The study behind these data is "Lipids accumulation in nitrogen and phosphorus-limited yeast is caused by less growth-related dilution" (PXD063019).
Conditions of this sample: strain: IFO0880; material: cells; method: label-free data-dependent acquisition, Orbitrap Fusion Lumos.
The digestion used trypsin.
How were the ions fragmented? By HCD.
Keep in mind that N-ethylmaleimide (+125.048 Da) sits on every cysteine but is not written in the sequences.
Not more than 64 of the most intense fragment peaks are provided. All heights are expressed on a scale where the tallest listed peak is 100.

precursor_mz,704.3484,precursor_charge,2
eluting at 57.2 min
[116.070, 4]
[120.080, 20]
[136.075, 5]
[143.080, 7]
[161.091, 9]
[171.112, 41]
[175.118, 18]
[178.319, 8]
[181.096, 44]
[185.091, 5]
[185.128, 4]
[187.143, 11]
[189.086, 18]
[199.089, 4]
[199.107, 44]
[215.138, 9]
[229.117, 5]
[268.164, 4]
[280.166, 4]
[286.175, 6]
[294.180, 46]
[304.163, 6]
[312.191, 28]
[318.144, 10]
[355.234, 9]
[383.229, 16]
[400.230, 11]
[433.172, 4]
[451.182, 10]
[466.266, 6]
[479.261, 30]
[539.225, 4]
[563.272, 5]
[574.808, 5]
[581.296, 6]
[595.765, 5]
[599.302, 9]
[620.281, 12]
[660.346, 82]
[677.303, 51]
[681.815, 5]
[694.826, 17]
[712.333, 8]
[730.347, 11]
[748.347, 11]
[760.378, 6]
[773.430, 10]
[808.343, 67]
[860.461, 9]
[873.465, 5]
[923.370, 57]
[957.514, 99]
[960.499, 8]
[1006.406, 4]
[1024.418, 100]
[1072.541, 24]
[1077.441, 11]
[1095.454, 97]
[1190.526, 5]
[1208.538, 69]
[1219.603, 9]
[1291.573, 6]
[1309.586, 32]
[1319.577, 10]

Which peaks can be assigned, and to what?
ion	m/z
y1 +R	175.12
y3 +PQ	400.23
y5 +PY	660.35
y6 +L	773.43
y7 +S	860.46
y8 +P	957.51
y8^2	479.26
y9 +D	1072.54
y10 +F	1219.60
b2 +ST	189.09
b4 +FD	451.18
b7 +PSL	748.35
b3-H2O	318.14
b4-H2O	433.17
b7-H2O	730.35
a2	161.09
imm F	120.08
imm Y	136.08

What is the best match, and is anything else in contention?
STFDPSLPYPQR (confidence 0.99)